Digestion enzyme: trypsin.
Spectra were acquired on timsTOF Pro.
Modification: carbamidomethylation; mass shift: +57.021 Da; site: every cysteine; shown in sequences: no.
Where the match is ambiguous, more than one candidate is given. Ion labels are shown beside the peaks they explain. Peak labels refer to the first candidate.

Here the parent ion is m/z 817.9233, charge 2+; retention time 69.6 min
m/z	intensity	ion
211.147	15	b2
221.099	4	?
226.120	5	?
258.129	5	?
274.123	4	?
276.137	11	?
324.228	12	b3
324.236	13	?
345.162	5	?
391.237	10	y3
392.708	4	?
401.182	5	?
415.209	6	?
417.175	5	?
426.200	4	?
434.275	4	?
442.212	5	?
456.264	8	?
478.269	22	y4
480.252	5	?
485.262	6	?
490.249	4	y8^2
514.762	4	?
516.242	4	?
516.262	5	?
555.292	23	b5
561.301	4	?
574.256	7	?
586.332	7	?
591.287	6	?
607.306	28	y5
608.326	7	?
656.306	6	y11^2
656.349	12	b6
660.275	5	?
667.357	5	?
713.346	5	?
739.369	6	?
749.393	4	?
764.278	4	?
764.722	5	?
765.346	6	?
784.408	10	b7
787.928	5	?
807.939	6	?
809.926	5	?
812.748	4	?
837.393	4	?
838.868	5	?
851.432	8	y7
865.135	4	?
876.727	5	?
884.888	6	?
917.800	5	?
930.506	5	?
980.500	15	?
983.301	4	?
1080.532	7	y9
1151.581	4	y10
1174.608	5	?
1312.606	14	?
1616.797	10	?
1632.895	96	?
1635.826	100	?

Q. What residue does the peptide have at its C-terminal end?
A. It is lysine (K).

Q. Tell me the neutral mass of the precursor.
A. It comes to 1633.832 Da, via (m/z − 1.00728) × 2.

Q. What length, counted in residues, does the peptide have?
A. Residues: 14.

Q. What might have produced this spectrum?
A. PIICATQMLESMIK
Confidence: 0.99

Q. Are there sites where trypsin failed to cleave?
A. Missed cleavages: none.

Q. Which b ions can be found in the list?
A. b2, b3, b5, b6 and b7.

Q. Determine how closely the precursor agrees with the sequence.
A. The m/z should be 817.9194 in theory, so the error is +4.8 ppm.

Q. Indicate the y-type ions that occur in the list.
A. y3, y4, y5, y7, y8, y9, y10 and y11.